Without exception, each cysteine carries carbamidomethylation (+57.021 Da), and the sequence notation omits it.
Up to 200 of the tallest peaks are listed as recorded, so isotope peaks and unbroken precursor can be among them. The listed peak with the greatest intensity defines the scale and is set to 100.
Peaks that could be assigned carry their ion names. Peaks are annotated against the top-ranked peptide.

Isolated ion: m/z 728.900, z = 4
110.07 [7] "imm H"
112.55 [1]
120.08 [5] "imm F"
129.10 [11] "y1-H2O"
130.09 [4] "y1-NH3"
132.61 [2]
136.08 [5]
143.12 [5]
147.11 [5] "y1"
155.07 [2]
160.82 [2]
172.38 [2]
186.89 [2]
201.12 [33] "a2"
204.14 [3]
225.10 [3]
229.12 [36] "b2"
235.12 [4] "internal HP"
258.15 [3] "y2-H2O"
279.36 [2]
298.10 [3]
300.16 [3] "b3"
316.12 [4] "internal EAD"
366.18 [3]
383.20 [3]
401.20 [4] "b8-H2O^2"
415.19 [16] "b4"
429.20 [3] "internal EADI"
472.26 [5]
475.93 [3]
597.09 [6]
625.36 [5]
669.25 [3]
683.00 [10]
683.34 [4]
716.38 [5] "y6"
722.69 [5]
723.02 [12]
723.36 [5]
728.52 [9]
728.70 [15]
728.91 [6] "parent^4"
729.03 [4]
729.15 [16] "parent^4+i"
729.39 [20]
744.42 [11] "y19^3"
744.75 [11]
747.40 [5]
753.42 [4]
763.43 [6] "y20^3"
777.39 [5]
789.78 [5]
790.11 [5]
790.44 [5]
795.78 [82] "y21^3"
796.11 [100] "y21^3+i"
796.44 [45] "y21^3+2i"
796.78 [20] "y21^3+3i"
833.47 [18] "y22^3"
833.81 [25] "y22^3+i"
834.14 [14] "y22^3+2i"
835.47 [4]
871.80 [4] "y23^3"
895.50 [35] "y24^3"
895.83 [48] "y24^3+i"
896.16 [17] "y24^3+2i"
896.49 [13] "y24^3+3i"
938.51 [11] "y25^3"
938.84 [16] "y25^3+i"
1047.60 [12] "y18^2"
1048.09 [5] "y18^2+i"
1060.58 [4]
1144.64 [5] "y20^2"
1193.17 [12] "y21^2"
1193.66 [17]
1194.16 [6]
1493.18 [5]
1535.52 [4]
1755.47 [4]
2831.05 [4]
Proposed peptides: {"VEADIPGHGQEVLIRLFKGHPETLEK": "very likely"}
Elemental formula: C131H210N36O39
Calculated monoisotopic mass: 2911.5556 Da
Share of listed intensity explained: 74%
Protein: Myoglobin (MB, P02144)
Location: 18-43
Protein's organism: Homo sapiens
Precursor neutral mass: 2911.571 Da
Order not fixed by the main ion series: G9-H20, P21-E25

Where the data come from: Sample source (organism): Homo sapiens. Protein cleavage by trypsin. Acquired with HCD fragmentation.